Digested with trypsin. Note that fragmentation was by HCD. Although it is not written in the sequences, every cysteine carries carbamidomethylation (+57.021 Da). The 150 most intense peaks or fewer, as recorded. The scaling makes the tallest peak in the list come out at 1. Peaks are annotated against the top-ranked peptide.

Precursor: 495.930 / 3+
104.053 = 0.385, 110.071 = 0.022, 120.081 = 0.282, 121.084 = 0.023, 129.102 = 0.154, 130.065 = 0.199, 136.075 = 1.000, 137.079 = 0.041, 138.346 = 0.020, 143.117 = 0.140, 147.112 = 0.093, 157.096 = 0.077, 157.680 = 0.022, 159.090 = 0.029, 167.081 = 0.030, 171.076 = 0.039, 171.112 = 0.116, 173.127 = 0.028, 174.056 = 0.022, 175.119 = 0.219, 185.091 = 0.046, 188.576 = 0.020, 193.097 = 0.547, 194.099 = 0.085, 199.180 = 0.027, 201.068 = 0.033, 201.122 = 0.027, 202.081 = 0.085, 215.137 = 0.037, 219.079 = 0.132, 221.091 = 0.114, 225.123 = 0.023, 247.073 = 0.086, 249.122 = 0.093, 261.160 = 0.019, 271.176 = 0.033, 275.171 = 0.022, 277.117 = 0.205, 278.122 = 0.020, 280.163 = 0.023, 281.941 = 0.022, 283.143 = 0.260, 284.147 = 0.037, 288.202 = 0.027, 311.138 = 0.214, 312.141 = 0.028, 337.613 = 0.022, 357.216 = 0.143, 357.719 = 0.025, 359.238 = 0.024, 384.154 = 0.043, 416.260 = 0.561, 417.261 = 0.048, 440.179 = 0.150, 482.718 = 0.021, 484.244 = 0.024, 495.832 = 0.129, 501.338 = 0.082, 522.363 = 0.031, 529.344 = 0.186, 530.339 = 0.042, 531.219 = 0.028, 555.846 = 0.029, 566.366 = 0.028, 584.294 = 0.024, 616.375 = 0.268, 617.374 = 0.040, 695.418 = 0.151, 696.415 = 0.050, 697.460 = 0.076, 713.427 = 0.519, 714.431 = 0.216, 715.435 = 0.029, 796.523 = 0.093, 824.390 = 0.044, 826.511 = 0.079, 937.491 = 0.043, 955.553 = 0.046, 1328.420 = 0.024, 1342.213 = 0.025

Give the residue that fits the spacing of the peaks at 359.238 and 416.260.
Observed difference: 57.022. Matching residue: glycine (G). Residue mass: 57.021.

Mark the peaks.
| m/z | ion |
|---|---|
| 120.081 | imm F |
| 121.084 | imm F iso1 |
| 136.075 | imm Y |
| 137.079 | imm Y iso1 |
| 143.117 | internal IG-CO |
| 157.096 | internal PS-CO |
| 167.081 | internal PS-H2O |
| 171.112 | internal IG |
| 173.127 | internal SI-CO |
| 175.119 | y1 |
| 185.091 | internal PS |
| 193.097 | a2 |
| 194.099 | a2 iso1 |
| 201.122 | internal SI |
| 221.091 | b2 |
| 249.122 | internal FE-CO |
| 271.176 | y2-NH3 |
| 277.117 | internal FE |
| 278.122 | internal FE iso1 |
| 283.143 | internal YF-CO |
| 284.147 | internal YF-CO iso1 |
| 288.202 | y2 |
| 311.138 | internal YF |
| 312.141 | internal YF iso1 |
| 357.216 | y7++ |
| 357.719 | y7++ iso1 |
| 359.238 | y3 |
| 384.154 | b3 |
| 416.260 | y4 |
| 417.261 | y4 iso1 |
| 440.179 | internal YFE |
| 529.344 | y5 |
| 531.219 | b4 |
| 616.375 | y6 |
| 617.374 | y6 iso1 |
| 695.418 | y7-H2O |
| 696.415 | y7-H2O iso1 |
| 713.427 | y7 |
| 714.431 | y7 iso1 |
| 715.435 | y7 iso2 |
| 826.511 | y8 |
| 955.553 | y9 |

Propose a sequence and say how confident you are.
1. GYYFEIPSIGAIR (99%)

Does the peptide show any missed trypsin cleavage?
Missed cleavages: none.